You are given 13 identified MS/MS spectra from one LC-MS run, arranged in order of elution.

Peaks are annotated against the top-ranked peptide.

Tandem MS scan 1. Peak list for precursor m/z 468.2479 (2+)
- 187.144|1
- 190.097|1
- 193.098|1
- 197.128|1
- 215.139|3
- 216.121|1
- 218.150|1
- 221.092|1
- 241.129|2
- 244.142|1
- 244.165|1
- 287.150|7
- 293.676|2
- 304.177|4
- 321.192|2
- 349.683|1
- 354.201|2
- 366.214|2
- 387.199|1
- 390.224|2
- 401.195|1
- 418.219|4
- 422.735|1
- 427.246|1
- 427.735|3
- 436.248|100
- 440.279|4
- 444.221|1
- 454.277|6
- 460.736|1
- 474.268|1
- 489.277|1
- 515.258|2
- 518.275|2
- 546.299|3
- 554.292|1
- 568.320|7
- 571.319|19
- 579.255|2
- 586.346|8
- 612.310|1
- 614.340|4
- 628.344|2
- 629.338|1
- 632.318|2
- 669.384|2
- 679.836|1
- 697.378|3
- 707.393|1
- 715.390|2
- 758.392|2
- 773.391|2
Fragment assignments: 518.275 y4+; 632.318 y5+ +N; 304.177 b2+ +FR; 418.219 b3+ +N; 614.340 b5+ +PV; 454.277 y4-CH4SO+; 568.320 y5-CH4SO+; 287.150 b2-NH3+; 401.195 b3-NH3+; 697.378 b6-CH4SO+; 390.224 a3+; 586.346 a5+; 436.248 precursor-CH4SO++
First choice: FRNPVM[Oxidation]R - high
Molecular formula: C40H66N14O10S; Error: +0.6 ppm; Species: Chlorobaculum tepidum; Observed mass: 934.481 Da

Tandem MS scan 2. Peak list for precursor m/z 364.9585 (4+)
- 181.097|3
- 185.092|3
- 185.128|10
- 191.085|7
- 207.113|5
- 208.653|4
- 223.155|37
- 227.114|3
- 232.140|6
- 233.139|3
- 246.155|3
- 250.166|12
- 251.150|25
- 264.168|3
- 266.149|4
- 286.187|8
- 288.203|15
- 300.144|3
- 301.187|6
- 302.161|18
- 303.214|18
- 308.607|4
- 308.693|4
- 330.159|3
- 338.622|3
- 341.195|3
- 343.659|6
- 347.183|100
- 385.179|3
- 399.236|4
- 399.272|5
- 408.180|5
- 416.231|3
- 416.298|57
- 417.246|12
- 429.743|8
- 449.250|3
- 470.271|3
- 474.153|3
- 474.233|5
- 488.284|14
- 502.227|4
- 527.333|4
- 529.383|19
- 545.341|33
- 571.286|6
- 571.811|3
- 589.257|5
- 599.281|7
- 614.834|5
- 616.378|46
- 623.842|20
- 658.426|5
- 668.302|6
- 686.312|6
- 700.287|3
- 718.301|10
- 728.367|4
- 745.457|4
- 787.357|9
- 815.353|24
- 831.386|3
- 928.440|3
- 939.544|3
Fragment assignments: 303.214 y2+ +KR; 416.298 y3+ +I; 208.653 y3++; 529.383 y4+ +I; 658.426 y5+ +E; 745.457 y6+ +S; 623.842 y10++; 416.231 y10+++; 928.440 b8+; 286.187 y2-NH3+; 399.272 y3-NH3+; 571.811 y9-NH3++; 614.834 y10-H2O++; 341.195 PSR internal; 502.227 SREE internal; 599.281 PSREE internal; 686.312 PSREES internal
First choice: LPSREESEIIKR - very high
Molecular formula: C62H109N19O21; Error: +0.2 ppm; Species: Chlorobaculum tepidum; Observed mass: 1455.805 Da

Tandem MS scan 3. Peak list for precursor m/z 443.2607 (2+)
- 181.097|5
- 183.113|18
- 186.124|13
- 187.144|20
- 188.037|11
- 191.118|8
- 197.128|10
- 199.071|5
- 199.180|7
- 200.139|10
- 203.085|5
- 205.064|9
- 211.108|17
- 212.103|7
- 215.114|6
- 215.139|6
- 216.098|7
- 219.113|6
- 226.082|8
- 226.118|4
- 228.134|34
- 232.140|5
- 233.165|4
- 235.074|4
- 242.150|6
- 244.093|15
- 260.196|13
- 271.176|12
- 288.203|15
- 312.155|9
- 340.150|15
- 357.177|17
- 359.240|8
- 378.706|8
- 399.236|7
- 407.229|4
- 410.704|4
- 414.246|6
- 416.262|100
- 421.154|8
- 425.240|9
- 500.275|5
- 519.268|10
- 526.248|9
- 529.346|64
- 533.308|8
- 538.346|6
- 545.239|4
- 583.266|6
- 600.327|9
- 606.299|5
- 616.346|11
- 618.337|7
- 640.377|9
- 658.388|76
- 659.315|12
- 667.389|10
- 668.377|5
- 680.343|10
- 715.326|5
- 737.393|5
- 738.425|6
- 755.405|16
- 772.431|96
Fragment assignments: 288.203 y2+ +IR; 359.240 y3+ +A; 416.262 y4+ +G; 529.346 y5+ +L; 658.388 y6+ +E; 772.431 y7+ +N; 228.134 b2+ +IN; 357.177 b3+ +E; 271.176 y2-NH3+; 399.236 y4-NH3+; 640.377 y6-H2O+; 755.405 y7-NH3+; 211.108 b2-NH3+; 340.150 b3-NH3+; 200.139 a2+; 216.098 NE-CO internal; 226.082 NE-H2O internal; 242.150 LGA internal; 244.093 NE internal
First choice: INELGAIR - very high
Molecular formula: C38H68N12O12; Error: -1.3 ppm; Species: Chlorobaculum tepidum; Observed mass: 884.507 Da

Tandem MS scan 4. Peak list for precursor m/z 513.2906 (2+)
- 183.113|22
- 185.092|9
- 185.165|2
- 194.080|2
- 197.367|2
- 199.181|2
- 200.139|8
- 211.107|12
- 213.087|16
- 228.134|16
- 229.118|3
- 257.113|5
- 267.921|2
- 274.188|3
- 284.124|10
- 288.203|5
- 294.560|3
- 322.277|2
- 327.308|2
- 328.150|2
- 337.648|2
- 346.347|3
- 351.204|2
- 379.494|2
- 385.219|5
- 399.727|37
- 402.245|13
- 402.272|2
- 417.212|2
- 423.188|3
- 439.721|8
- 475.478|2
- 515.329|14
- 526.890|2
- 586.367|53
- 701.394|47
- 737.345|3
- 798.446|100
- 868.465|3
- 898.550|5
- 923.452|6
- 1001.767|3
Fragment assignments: 274.188 y2+ +VR; 402.245 y3+ +Q; 515.329 y4+ +L; 586.367 y5+ +A; 701.394 y6+ +D; 351.204 y6++; 798.446 y7+ +P; 399.727 y7++; 228.134 b2+ +LN; 385.219 y3-NH3+; 211.107 b2-NH3+; 423.188 b4-NH3+; 200.139 a2+; 185.092 PD-CO internal; 213.087 PD internal; 284.124 PDA internal
First choice: LNPDALQVR - very high
Molecular formula: C44H76N14O14; Error: +0.1 ppm; Species: Chlorobaculum tepidum; Observed mass: 1024.567 Da

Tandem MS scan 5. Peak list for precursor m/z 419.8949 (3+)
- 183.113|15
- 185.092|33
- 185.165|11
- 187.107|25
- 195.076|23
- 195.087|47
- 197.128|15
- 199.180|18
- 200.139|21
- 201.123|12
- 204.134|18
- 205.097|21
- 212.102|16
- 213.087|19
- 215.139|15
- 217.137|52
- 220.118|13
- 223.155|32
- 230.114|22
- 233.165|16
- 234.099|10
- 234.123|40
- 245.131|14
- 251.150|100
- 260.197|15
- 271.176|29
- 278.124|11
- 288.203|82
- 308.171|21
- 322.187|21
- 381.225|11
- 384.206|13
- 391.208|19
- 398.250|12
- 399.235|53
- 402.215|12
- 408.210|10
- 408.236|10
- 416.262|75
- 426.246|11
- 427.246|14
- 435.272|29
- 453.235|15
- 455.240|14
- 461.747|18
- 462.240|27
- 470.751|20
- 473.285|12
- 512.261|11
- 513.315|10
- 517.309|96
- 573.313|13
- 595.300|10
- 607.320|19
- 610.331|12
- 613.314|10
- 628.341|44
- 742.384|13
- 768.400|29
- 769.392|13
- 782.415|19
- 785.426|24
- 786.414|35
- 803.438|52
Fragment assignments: 288.203 y2+ +LR; 416.262 y3+ +Q; 517.309 y4+ +T; 803.438 y7+ +GTQ; 470.751 y8++ +H; 205.097 b2+ +GF; 455.240 b4+ +LH; 512.261 b5+ +G; 613.314 b6+ +T; 271.176 y2-NH3+; 398.250 y3-H2O+; 399.235 y3-NH3+; 628.341 y5-NH3+; 785.426 y7-H2O+; 786.414 y7-NH3+; 461.747 y8-H2O++; 462.240 y8-NH3++; 595.300 b6-H2O+; 427.246 a4+; 195.087 HG internal; 212.102 TQ-H2O internal; 223.155 LH-CO internal; 230.114 TQ internal; 251.150 LH internal; 308.171 LHG internal
First choice: GFLHGTQTQLR - very high
Molecular formula: C55H88N18O16; Error: +0.2 ppm; Species: Chlorobaculum tepidum; Observed mass: 1256.663 Da

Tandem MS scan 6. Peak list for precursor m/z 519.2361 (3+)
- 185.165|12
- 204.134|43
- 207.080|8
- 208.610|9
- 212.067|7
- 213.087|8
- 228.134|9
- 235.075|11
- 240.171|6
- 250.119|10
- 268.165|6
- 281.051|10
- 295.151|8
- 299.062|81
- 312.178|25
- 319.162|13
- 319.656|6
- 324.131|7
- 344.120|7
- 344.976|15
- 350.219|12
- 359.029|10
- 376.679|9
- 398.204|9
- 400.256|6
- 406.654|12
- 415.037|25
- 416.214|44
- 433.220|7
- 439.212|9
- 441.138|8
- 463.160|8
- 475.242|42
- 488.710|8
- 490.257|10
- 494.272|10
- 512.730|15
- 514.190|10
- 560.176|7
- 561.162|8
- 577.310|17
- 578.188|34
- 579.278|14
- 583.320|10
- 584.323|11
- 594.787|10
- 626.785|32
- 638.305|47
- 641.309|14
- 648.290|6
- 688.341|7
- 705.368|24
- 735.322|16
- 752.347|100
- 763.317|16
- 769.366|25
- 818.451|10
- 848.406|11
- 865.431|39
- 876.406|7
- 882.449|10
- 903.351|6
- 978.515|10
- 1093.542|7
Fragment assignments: 312.178 y2+ +HR; 475.242 y3+ +Y; 638.305 y4+ +Y; 319.656 y4++; 752.347 y5+ +N; 376.679 y5++; 865.431 y6+ +L; 433.220 y6++; 978.515 y7+ +L; 1093.542 y8+ +D; 235.075 b2+ +M[Oxidation]S; 463.160 b4+ +NN; 578.188 b5+ +D; 295.151 y2-NH3+; 735.322 y5-NH3+; 848.406 y6-NH3+; 514.190 b5-CH4SO+; 560.176 b5-H2O+; 561.162 b5-NH3+; 207.080 a2+; 344.120 NND internal
First choice: M[Oxidation]SNNDLLNYYHR - very high
Molecular formula: C66H98N20O22S; Error: -1.3 ppm; Species: Chlorobaculum tepidum; Observed mass: 1554.686 Da
Likely co-fragmented peptide: LVHSSESHM[Oxidation]IDLQYPDGK/4 at m/z 518.75, with 204.134 y2+; 319.162 y3+; 350.219 b3+; 416.214 y4+; 579.278 y5+

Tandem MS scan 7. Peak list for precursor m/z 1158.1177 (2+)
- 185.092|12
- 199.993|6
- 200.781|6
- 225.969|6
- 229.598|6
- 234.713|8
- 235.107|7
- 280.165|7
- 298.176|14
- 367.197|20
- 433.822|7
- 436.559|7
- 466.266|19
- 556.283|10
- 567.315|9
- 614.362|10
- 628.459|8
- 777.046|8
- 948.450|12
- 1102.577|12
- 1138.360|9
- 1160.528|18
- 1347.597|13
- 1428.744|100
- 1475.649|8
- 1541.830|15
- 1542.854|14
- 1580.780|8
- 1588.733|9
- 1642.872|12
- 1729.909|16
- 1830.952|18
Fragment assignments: 614.362 y5+; 1102.577 y10+; 1428.744 y14+; 1541.830 y15+ +L; 1642.872 y16+ +T; 1729.909 y17+ +S; 1830.952 y18+ +T; 185.092 b2+ +SP; 298.176 b3+ +L; 280.165 b3-H2O+; 367.197 b4-H2O+; 466.266 b5-H2O+; 567.315 b6-H2O+
First choice: SPLSVTSTLPASASVNTSPQTIR selected as M+1 - high
Molecular formula: C98H168N28O36; Observed mass: 2314.221 Da (M+1 peak)

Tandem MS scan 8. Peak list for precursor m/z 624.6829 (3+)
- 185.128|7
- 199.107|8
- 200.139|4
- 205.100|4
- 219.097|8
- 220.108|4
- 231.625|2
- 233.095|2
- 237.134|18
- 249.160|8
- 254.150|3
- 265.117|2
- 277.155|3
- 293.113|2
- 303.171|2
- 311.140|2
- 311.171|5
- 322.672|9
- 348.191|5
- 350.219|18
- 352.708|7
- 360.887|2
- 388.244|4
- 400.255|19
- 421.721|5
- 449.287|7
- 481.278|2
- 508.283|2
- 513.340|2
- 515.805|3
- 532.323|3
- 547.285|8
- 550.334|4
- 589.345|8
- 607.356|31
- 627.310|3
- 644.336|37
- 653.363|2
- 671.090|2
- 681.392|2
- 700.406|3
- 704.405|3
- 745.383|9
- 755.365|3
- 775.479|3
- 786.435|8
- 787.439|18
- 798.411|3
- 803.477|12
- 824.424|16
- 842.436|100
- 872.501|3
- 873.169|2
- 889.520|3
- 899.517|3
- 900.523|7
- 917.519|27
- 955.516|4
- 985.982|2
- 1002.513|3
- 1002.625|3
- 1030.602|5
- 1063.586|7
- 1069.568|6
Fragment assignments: 547.285 y5+; 644.336 y6+ +P; 322.672 y6++; 745.383 y7+ +T; 842.436 y8+ +P; 421.721 y8++; 955.516 y9+ +L; 1069.568 y10+ +N; 237.134 b2+ +VH; 350.219 b3+ +L; 449.287 b4+ +V; 550.334 b5+ +T; 607.356 b6+ +G; 704.405 b7+ +P; 352.708 b7++; 803.477 b8+ +V; 917.519 b9+ +N; 1030.602 b10+ +L; 515.805 b10++; 627.310 y6-NH3+; 824.424 y8-H2O+; 532.323 b5-H2O+; 589.345 b6-H2O+; 899.517 b9-H2O+; 775.479 a8+; 889.520 a9+; 199.107 PT internal; 254.150 GPV internal; 311.171 PVN internal
First choice: VHLVTGPVNLPTPSGVER - very high
Molecular formula: C83H138N24O25; Error: +0.2 ppm; Species: Chlorobaculum tepidum; Observed mass: 1871.027 Da
Likely co-fragmented peptide: AIYLSADIPGVK/2 at m/z 623.86, with 185.128 b2+; 348.191 b3+; 400.255 y4+; 513.340 y5+; 786.435 y8+

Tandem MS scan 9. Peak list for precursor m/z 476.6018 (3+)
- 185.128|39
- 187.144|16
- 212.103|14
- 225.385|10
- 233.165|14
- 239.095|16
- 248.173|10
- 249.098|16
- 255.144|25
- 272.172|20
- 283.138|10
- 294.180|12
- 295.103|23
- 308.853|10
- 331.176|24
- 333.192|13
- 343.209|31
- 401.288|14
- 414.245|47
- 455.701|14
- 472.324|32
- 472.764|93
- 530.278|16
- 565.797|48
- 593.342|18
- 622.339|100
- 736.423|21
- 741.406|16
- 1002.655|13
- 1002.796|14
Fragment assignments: 472.764 y6++; 530.278 y7++ +D; 565.797 y8++ +A; 622.339 y9++ +L; 185.128 b2+ +AL
First choice: ALLADWWQLRR - high
Molecular formula: C67H102N20O15; Error: +0.2 ppm; Species: Chlorobaculum tepidum; Observed mass: 1426.784 Da

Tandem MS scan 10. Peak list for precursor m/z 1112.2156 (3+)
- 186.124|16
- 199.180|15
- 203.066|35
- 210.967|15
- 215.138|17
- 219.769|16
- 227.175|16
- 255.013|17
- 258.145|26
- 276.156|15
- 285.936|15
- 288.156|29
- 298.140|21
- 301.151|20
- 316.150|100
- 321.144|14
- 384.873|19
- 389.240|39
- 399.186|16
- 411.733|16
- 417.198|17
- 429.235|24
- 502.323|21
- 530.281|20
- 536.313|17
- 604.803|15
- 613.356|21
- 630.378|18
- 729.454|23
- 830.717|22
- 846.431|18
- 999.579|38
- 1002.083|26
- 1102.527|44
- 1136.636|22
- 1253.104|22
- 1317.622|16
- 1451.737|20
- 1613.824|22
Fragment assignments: 276.156 y2+ +EK; 389.240 y3+ +L; 502.323 y4+ +L; 630.378 y5+ +Q; 729.454 y6+ +V; 999.579 y9+ +GNV; 1136.636 y10+ +H; 1613.824 y15+; 1102.527 y21++; 203.066 b2+ +SD; 316.150 b3+ +L; 429.235 b4+ +L; 530.281 b5+ +T; 258.145 y2-H2O+; 613.356 y5-NH3+; 298.140 b3-H2O+; 288.156 a3+; 199.180 LL-CO internal; 215.138 LT internal; 227.175 LL internal; 301.151 SNV internal
First choice: SDLLTTSLSNVSTATDDGSEGFHGNVVQLLEK - high
Molecular formula: C141H228N38O55; Error: +1.1 ppm; Species: Chlorobaculum tepidum; Observed mass: 3333.625 Da

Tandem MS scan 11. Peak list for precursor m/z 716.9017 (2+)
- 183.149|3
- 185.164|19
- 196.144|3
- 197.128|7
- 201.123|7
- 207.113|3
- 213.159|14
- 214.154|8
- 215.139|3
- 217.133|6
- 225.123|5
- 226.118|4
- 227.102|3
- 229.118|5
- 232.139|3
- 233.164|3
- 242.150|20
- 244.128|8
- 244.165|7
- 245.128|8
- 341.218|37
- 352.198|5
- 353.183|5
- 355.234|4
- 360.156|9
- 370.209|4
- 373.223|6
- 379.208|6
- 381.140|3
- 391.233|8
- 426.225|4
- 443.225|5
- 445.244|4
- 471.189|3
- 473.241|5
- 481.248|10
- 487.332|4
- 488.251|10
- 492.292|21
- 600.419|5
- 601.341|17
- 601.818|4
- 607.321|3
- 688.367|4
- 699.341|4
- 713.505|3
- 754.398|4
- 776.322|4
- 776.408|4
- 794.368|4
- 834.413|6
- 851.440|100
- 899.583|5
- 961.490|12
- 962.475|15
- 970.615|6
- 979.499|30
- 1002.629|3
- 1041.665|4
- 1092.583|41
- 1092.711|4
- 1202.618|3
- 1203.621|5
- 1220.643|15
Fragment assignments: 232.139 y2+ +RG; 379.208 y3+ +F; 492.292 y4+ +I; 607.321 y5+ +D; 851.440 y7+ +PF; 426.225 y7++; 979.499 y8+ +Q; 1092.583 y9+ +I; 1220.643 y10+ +Q; 213.159 b2+ +VL; 341.218 b3+ +Q; 834.413 y7-NH3+; 961.490 y8-H2O+; 962.475 y8-NH3+; 481.248 y8-H2O++; 1203.621 y10-NH3+; 601.818 y10-H2O++; 185.164 a2+; 201.123 DI-CO internal; 214.154 LQ-CO internal; 217.133 PF-CO internal; 226.118 QP internal; 229.118 DI internal; 242.150 LQ internal; 245.128 PF internal; 355.234 LQI internal; 360.156 PFD internal; 370.209 QIQ internal; 473.241 PFDI internal; 776.408 PFDIFR internal
First choice: VLQIQPFDIFRG - very high
Molecular formula: C68H105N17O17; Error: +1.0 ppm; Species: Chlorobaculum tepidum; Observed mass: 1431.789 Da
Likely co-fragmented peptide: AM[Oxidation]PGFDVYRPADANETAAAWLLALKR/4 at m/z 716.62, with 487.332 y4+; 600.419 y5+; 713.505 y6+; 899.583 y7+; 970.615 y8+

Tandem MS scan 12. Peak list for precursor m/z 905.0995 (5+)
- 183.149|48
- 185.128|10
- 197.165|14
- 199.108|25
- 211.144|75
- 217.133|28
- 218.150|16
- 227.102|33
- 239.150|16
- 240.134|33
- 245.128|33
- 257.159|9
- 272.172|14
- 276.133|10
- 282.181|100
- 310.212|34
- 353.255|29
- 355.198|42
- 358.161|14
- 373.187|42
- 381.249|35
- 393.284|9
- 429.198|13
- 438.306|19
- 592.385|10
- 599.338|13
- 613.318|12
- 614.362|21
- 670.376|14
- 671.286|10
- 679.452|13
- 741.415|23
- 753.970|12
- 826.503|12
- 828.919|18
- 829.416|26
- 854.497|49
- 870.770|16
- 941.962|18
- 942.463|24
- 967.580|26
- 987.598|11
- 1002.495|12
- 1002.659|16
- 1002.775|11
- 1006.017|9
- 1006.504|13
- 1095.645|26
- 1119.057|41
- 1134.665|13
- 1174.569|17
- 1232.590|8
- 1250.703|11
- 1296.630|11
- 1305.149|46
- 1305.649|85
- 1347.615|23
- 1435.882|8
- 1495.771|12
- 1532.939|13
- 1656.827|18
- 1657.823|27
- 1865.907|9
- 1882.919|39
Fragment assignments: 218.150 y2+ +AK; 1347.615 y11+; 1656.827 y14+ +PVI; 828.919 y14++; 1882.919 y16+ +PE; 941.962 y16++; 1006.017 y17++ +K; 1119.057 y19++ +PE; 1305.149 y22++ +PFQ; 599.338 b5+; 670.376 b6+ +A; 741.415 b7+ +A; 854.497 b8+ +L; 967.580 b9+ +L; 1095.645 b10+ +Q; 1532.939 b14+; 1865.907 y16-NH3+; 1174.569 y20-NH3++; 1296.630 y22-NH3++; 1134.665 b21-NH3++; 826.503 a8+; 282.181 PAL internal; 310.212 PLV internal; 355.198 PEK internal; 358.161 IDE internal; 373.187 PFQ internal; 381.249 LVPA internal; 429.198 DELA internal; 438.306 KPLV internal; 829.416 y14++ 13C; 942.463 y16++ 13C; 1305.649 y22++ 13C; 1657.823 y14+ 13C
First choice: KIDELAALLQKPLVPALVPFQPEKPEPVISNTTRDEYYAK - high
Molecular formula: C209H334N50O61; Error: +0.9 ppm; Species: Chlorobaculum tepidum; Observed mass: 4520.461 Da

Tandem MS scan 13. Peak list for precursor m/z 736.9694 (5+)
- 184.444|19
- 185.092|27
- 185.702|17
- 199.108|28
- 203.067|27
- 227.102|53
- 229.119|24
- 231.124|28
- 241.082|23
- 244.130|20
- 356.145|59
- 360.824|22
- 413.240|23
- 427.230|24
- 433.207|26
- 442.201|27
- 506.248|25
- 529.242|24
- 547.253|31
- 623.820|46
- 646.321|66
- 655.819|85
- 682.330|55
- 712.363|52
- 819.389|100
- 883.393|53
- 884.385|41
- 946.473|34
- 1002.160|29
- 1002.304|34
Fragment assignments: 883.393 y6+; 442.201 y6++; 506.248 y7++ +K; 655.819 y10++ +GEI; 712.363 y11++ +L; 946.473 y15++; 185.092 b2+ +SP; 433.207 b4+ +FT; 547.253 b5+ +N; 646.321 b6+ +V; 682.330 y5-CH4SO+; 819.389 y6-CH4SO+; 623.820 y10-CH4SO++; 529.242 b5-H2O+; 199.108 TP internal; 203.067 SD internal; 227.102 PE internal; 229.119 ID internal; 244.130 DK internal; 356.145 PEE internal; 413.240 ELLG internal
First choice: SPFTNVLSDEEIDKLTPEELLGEIKHFM[Oxidation]NYR - high
Molecular formula: C164H254N40O54S; Error: +0.7 ppm; Species: Chlorobaculum tepidum; Observed mass: 3679.811 Da

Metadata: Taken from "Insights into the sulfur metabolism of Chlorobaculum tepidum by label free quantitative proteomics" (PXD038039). Organism: Chlorobaculum tepidum TLS. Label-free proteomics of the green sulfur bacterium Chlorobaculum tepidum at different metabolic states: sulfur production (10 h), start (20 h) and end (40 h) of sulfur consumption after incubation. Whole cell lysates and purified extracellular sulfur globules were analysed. The sample: material: whole cell lysate; time: 40 hours post incubation. Protein cleavage by trypsin. The fragmentation method was HCD.